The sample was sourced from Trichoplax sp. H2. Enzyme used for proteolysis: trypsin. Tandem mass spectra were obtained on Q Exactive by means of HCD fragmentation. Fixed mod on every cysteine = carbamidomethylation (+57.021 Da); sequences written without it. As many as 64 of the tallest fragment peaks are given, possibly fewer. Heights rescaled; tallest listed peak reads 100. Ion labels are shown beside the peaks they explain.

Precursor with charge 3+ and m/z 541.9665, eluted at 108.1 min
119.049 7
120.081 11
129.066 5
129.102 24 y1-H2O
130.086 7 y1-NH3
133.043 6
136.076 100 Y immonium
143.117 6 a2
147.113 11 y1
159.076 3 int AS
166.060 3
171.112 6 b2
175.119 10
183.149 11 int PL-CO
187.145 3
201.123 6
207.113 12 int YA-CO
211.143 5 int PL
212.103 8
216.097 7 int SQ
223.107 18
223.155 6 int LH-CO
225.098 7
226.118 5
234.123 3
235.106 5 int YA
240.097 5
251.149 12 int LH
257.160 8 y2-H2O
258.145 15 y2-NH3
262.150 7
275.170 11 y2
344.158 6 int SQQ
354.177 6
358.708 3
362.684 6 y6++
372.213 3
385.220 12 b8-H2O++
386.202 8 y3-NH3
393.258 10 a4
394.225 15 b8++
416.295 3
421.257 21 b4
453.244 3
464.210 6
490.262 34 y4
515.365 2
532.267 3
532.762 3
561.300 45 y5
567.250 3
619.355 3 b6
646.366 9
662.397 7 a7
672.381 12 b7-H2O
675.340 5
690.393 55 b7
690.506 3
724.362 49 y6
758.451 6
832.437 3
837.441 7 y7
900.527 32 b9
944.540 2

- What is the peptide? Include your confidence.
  {"AVLHPTAPLYASQQK": "99%"}